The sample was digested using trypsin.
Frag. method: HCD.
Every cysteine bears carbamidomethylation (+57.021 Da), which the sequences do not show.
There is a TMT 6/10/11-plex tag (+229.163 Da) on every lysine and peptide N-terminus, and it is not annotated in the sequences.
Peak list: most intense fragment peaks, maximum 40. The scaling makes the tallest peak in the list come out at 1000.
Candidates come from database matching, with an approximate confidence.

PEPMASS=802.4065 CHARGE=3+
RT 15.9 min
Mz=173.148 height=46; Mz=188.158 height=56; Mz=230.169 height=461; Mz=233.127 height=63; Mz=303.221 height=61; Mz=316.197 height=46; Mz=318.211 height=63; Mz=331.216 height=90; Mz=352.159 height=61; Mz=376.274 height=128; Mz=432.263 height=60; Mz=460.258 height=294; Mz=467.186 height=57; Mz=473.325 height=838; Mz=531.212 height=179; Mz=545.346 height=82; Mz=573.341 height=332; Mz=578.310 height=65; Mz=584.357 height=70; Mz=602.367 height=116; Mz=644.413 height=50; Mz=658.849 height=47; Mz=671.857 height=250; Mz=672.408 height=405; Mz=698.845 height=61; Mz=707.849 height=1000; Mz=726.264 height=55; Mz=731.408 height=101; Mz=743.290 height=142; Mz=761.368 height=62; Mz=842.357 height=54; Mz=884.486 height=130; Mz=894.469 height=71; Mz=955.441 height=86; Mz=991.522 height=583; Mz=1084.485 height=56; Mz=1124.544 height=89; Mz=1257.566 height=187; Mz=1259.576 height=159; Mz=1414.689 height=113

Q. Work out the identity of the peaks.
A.
- 230.17: cleaved tag
- 303.22: a1
- 331.22: b1
- 376.27: y1
- 432.26: a2
- 460.26: b2
- 473.33: y2
- 545.35: a3
- 573.34: b3
- 578.31: b8^2
- 584.36: y3-18
- 602.37: y3
- 644.41: a4
- 672.41: b4
- 698.85: b11-18^2
- 707.85: b11^2
- 731.41: y4
- 761.37: y11^2
- 884.49: b6
- 894.47: y5
- 991.52: y6
- 1414.69: b11

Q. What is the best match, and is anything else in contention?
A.
#1 TEIVPDRDGSDPYEEPK, 99%

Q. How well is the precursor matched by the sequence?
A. Expected m/z 802.4127; deviation -7.8 ppm.

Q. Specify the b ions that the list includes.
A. b1, b2, b3, b4, b6, b8 and b11.

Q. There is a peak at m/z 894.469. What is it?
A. Identity of m/z 894.469: y5 - the last 5 residues (YEEPK), charge 1+.

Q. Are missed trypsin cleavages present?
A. 1 altogether: after R7.